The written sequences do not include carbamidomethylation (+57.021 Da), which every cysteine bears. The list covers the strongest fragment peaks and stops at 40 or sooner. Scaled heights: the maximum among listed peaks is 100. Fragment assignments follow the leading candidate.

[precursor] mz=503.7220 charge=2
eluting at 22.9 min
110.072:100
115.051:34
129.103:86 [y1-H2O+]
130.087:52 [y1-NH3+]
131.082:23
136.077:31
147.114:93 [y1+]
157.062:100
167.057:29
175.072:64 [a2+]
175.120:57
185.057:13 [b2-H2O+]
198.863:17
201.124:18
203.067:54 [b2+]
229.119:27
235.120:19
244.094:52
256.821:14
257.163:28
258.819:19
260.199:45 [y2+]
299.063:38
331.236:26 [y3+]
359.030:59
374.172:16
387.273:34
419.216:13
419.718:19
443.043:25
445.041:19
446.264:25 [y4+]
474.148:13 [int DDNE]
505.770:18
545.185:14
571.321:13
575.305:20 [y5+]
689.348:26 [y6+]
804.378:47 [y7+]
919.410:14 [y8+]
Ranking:
- SDDNEDALK - very high
Modifications: none; Explained intensity: 41%; Bond coverage: 8 of 8; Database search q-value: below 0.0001; Species: Candida albicans; Observed mass: 1005.429 Da; Stretches of unproven order: none

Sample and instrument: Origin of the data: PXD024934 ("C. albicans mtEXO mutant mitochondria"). Organism of origin: Candida albicans. Experimental condition: material: isolated mitochondria; extract: FASP trypsin digest. The digesting enzyme was trypsin. These are HCD spectra acquired on LTQ Orbitrap Elite.